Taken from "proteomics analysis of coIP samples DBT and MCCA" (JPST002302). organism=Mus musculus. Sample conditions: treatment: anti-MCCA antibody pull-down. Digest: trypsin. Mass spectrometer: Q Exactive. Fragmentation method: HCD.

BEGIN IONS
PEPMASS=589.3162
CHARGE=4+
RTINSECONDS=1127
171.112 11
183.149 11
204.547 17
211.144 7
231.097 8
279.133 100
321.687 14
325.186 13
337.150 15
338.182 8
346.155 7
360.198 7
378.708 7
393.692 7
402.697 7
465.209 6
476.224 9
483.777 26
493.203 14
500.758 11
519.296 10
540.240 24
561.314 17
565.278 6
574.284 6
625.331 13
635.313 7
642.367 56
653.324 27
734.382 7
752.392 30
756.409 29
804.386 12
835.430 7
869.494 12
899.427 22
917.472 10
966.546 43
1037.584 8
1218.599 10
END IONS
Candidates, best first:
* VAPEEHPTLLTEAPLNPK[Carbamidomethyl]ANR (40%)
Neutral mass: 2353.236 Da
Ions assigned:
  171.112 b2
  183.149 int. PL-CO
  211.144 int. PL
  231.097 int. TE
  321.687 y5²⁺
  325.186 int. PLN
  360.198 y3
  378.708 y6²⁺
  465.209 int. EHPT
  483.777 y8²⁺
  493.203 int. PEEH
  519.296 y9²⁺
  642.367 y5
  734.382 b14-H2O²⁺
  752.392 y20³⁺
  756.409 y6
  869.494 y7
  966.546 y8
  1037.584 y9